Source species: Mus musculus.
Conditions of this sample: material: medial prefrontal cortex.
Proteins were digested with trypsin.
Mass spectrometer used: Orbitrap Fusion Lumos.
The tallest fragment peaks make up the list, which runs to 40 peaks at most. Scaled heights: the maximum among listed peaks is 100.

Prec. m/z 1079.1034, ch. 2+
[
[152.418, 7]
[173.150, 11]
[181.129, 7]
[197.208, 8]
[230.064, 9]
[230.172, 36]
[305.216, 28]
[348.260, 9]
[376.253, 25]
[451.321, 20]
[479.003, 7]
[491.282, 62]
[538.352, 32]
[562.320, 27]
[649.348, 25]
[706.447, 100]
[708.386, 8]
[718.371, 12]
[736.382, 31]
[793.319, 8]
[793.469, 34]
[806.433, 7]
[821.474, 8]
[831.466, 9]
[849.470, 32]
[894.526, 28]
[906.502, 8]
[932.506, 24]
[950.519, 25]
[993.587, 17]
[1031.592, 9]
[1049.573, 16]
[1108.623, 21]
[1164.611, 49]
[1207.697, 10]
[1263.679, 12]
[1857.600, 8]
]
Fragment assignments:
| m/z | ion |
|---|---|
| 451.321 | y1 |
| 538.352 | y2 |
| 706.447 | y4 |
| 793.469 | y5 |
| 894.526 | y6 |
| 993.587 | y7 |
| 1108.623 | y8 |
| 1207.697 | y9 |
| 376.253 | b1 |
| 491.282 | b2 |
| 562.320 | b3 |
| 649.348 | b4 |
| 736.382 | b5 |
| 849.470 | b6 |
| 950.519 | b7 |
| 1049.573 | b8 |
| 1164.611 | b9 |
| 1263.679 | b10 |
| 718.371 | b5-H2O |
| 831.466 | b6-H2O |
| 932.506 | b7-H2O |
| 348.260 | a1 |
| 708.386 | a5 |
| 821.474 | a6 |
| 305.216 | intact tag |
Best match: [TMTpro]-ADASSLTVDVTSPASK[TMTpro] (confident, 99%)
Chemical formula: C80[13C]14H159N19[15N]4O33; Calculated monoisotopic mass: 2156.1822 Da; Precursor error: +4.7 ppm; Bond coverage: 14 of 15; Organism: Mus musculus; Precursor neutral mass: 2156.192 Da; Residues whose order the peaks leave open: P13-A14